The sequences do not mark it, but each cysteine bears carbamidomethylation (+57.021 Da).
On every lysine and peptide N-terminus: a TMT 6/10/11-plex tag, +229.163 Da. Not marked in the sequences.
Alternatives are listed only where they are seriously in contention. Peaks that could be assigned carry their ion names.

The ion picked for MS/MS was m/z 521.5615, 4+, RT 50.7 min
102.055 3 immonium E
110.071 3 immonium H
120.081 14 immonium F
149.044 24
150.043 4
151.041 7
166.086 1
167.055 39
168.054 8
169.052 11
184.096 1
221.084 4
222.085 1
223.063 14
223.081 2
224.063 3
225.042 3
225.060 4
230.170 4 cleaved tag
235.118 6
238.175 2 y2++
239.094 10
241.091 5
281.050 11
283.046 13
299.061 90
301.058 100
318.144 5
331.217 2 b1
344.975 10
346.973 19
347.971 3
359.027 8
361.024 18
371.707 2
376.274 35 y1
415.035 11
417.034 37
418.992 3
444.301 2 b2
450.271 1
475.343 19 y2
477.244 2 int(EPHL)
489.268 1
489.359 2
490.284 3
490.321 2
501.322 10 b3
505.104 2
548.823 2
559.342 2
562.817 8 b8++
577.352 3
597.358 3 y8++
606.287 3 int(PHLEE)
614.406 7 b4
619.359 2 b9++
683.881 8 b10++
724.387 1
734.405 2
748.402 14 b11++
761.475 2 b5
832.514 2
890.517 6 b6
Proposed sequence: TLGLFEPHLEEIVK, probability 99%
Modifications: only the fixed ones
Chemical formula: C92[13C]8H161N19[15N]2O26
Bonds covered: 12 of 13
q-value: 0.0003
Neutral mass: 2082.217 Da
Peptide ends: one end was not made by the enzyme
Order not shown by the fragments: P7-H8

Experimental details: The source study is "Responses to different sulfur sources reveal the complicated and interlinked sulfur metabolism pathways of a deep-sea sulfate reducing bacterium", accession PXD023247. Derived from Oceanidesulfovibrio marinus. Experimental condition: run type: fraction series; strain: CS1; material: cells. Proteolytic enzyme: trypsin. Tandem mass spectra were obtained on Q Exactive Plus by means of HCD fragmentation.